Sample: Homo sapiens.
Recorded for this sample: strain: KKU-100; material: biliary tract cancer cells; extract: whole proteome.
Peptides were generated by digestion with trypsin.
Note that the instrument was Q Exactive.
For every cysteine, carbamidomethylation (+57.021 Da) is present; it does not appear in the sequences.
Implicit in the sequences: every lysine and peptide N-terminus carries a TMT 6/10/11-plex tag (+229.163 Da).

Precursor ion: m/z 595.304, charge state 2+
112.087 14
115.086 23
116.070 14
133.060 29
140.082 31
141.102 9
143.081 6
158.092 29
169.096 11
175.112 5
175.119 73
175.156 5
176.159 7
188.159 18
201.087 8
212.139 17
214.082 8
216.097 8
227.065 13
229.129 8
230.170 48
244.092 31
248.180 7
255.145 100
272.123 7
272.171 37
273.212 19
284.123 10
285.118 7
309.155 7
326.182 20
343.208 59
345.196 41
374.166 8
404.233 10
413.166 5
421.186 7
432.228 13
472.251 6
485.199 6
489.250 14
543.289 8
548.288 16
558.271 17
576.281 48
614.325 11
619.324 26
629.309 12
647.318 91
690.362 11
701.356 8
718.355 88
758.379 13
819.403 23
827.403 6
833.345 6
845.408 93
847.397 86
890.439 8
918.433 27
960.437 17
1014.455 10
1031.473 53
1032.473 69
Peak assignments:
  112.087 imm. R-17
  115.086 internal AA-28
  141.102 internal AP-28
  143.081 internal AA
  158.092 y1-17
  169.096 internal AP
  175.119 y1
  201.087 internal AE
  216.097 internal GSA
  230.170 tag ion
  255.145 y2-17
  272.123 internal AAE
  272.171 y2
  326.182 y3-17
  343.208 y3
  345.196 b1
  404.233 a2
  432.228 b2
  472.251 y4
  489.250 b3
  543.289 y5
  548.288 a4
  558.271 b4-18
  576.281 b4
  614.325 y6
  619.324 a5
  629.309 b5-18
  647.318 b5
  690.362 a6
  701.356 y7
  718.355 b6
  758.379 y8
  819.403 a7
  827.403 y9-18
  845.408 y9
  847.397 b7
  890.439 a8
  918.433 b8
Suggested sequence: DSGSAAEAPR 99%
Mods: only the fixed ones | Molecular formula: C45[13C]4H81N14[15N]O19 | Calculated monoisotopic mass: 1188.5938 Da | Taxon: Homo sapiens